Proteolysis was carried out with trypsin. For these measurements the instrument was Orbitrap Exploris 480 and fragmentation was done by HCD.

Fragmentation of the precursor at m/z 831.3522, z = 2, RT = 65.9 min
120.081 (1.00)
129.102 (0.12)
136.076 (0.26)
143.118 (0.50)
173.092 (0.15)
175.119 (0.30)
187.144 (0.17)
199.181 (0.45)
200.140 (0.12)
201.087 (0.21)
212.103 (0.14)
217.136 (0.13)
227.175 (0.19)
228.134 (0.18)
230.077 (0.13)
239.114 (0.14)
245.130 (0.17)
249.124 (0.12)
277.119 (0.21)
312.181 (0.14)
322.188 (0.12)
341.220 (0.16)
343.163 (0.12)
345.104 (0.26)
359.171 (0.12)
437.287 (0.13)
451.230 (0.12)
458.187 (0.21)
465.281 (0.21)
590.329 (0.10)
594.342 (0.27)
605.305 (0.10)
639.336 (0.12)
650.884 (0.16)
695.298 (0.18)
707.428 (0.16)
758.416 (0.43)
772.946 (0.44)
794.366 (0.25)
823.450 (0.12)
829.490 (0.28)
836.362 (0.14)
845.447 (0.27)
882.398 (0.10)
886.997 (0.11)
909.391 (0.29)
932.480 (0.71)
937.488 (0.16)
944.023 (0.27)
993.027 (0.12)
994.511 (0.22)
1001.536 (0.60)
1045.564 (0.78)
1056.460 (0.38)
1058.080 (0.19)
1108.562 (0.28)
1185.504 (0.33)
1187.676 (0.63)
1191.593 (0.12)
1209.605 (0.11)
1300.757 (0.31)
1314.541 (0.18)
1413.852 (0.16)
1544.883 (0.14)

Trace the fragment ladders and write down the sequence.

From precursor m/z 831.3522 and charge 2+, the neutral mass comes to 1660.690 Da.

y ions in order from the C-terminus, measured from water plus a proton (19.018):
y1 175.119: +156.101 = R
y2 322.188: +147.069 = F
y3 451.230: +129.042 = perhaps E
y5 695.298: +244.068 = a gap (could be D + E, in either order)
y6 794.366: +99.068 = V
y7 909.391: +115.025 = D
y8 1056.460: +147.069 = F
y9 1185.504: +129.044 = E
y10 1314.541: +129.037 = E
MH+ minus the last y ion: 347.16 = a gap (residues unknown)

The steps fix <gap 347.16>EEFDV<gap 244.068><gap 129.042>FR, where a mass stands for residues that they leave open.

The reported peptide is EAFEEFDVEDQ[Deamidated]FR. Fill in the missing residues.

The gap of 347.16 is EAF, calculated 347.148.
The gap of 244.068 is ED, calculated 244.070.
The gap of 129.042 is Q[Deamidated], calculated 129.043.
Its calculated mass is 1660.689 Da, and the precursor gives 1660.690.

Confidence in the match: near certain, 99%
Explained peaks:
- immonium F, 120.081
- a2, 173.092
- y1, 175.119
- b2, 201.087
- y2, 322.188
- y3, 451.230
- y5, 695.298
- y6, 794.366
- y7, 909.391
- y8, 1056.460
- y9, 1185.504
- y10, 1314.541